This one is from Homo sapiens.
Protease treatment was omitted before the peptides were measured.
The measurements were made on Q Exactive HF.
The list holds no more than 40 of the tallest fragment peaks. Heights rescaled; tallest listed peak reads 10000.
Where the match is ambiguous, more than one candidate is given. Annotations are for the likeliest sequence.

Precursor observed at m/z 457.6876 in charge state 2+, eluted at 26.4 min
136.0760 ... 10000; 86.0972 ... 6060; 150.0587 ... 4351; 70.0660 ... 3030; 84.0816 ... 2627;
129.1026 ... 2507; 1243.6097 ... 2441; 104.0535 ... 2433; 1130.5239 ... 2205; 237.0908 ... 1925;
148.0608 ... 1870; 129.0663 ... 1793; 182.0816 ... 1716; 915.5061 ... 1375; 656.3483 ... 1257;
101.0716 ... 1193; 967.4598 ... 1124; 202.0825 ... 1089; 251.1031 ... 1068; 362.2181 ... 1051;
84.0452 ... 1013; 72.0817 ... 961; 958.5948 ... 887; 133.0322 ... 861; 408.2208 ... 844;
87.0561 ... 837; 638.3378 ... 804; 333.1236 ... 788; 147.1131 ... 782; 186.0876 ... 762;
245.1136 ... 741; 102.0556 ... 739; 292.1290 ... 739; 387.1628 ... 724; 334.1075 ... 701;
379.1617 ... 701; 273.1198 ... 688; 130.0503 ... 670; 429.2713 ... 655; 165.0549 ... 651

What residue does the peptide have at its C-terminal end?
The residue is methionine (M).

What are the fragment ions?
m/z 150.0587: y1 +M
m/z 237.0908: y2 +S
m/z 129.0663: b2 +AG
m/z 292.1290: b3 +Y
m/z 379.1617: b4 +S
m/z 333.1236: y3-H2O
m/z 334.1075: y3-NH3
m/z 101.0716: a2
m/z 273.1198: int. SGQ
m/z 387.1628: int. SGQN
m/z 84.0452: imm Q-NH3
m/z 87.0561: imm N
m/z 104.0535: imm M
m/z 136.0760: imm Y

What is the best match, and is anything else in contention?
AGYSGQNSM, probability 0.98

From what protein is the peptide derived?
Heterogeneous nuclear ribonucleoprotein F (HNRNPF, P52597), residues 403 to 411.

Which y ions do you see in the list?
y1 and y2.

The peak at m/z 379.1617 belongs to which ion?
The signal at m/z 379.1617 is annotated b4: the first 4 residues (AGYS), charge 1+.

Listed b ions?
b2, b3 and b4.